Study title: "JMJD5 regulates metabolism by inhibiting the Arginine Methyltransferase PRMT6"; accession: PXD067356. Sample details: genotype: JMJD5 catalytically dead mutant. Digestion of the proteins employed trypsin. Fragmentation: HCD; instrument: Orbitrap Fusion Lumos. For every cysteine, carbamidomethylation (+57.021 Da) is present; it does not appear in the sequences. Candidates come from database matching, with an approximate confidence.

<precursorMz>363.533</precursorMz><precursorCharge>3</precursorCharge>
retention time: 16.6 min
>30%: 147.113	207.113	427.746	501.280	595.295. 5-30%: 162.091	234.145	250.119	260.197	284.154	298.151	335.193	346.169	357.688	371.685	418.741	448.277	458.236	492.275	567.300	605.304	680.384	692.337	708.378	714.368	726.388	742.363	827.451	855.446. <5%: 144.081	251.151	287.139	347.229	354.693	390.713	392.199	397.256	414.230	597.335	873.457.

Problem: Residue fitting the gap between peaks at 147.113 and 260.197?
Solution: The peaks are 113.084 apart, matching leucine or isoleucine (L/I) with residue mass 113.084.

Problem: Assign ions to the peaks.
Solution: y1 +K 147.113 | y2 +L 260.197 | y3 +H 397.256 | y5 +AE 597.335 | y7^2 +TR 427.746 | y8^2 +F 501.280 | b6 692.337 | y7-18^2 418.741 | y8-18^2 492.275 | a2 207.113 | HL internal 251.151 | TRAE internal 458.236

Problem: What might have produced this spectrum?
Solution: SFTRAEHLK
Reliability: 99%

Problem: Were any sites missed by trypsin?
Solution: The enzyme failed to cut after R4, giving a count of 1.